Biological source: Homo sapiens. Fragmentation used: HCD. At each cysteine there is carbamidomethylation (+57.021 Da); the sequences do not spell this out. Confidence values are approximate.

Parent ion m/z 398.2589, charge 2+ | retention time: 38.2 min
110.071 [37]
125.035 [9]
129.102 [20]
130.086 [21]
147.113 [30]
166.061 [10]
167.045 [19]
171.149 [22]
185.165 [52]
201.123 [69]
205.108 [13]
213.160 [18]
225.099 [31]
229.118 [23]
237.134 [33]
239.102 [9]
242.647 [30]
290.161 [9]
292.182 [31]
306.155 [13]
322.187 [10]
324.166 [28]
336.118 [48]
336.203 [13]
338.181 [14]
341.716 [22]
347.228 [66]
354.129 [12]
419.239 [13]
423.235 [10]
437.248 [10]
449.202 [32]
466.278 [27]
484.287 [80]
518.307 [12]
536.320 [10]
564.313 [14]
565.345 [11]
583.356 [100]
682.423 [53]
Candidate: LVVHSLK
Posterior probability: 99%
Next best: none in contention
Chemical formula: C37H66N10O9
Cleavages seen: 6 of 6
Protein's organism: Homo sapiens
Precursor neutral mass: 794.503 Da
Residues whose order the peaks leave open: none
Explained peaks: y1 +K = 147.11, y3 +SL = 347.23, y4 +H = 484.29, y4++ = 242.65, y5 +V = 583.36, y5++ = 292.18, y6 +V = 682.42, y6++ = 341.72, b2 +LV = 213.16, b5 +VHS = 536.32, y1-H2O = 129.10, y1-NH3 = 130.09, y4-H2O = 466.28, y5-H2O = 565.35, b5-H2O = 518.31, a2 = 185.17, int. SL = 201.12, int. HS = 225.10, int. VH = 237.13, int. VHS-H2O = 306.16, int. VHS = 324.17, int. VVH = 336.20, int. HSL = 338.18, int. VVHS = 423.24, int. VHSL = 437.25, Imm-H = 110.07